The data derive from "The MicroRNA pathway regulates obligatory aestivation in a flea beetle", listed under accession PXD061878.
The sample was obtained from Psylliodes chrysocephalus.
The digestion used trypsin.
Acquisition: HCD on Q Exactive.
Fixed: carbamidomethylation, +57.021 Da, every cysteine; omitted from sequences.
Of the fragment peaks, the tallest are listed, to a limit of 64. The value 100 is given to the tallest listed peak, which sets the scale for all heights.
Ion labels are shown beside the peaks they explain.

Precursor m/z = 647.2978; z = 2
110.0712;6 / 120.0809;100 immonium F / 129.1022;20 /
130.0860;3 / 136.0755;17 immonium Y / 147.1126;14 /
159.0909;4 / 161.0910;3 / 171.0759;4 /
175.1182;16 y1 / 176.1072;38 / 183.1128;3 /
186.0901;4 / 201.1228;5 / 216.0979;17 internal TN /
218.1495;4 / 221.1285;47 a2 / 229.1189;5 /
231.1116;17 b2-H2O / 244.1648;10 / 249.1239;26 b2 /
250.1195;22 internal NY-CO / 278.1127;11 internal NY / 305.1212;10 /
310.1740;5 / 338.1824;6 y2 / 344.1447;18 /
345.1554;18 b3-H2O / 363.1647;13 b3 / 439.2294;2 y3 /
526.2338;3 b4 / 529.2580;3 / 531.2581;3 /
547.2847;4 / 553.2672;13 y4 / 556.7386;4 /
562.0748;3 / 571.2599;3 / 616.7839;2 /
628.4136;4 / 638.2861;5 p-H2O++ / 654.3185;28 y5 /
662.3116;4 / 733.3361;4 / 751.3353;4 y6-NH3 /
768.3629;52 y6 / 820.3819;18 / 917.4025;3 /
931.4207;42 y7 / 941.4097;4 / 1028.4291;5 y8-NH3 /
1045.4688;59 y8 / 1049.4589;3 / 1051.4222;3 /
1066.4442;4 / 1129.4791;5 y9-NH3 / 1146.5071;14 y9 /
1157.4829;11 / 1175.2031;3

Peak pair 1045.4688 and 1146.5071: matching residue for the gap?
The residue matching the gap of 101.0383 is threonine (T), residue mass 101.0477.

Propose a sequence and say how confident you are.
FTNYNTNTYR [99%]

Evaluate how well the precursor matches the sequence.
The calculated m/z equals 647.2966; accordingly, the error equals +1.9 ppm.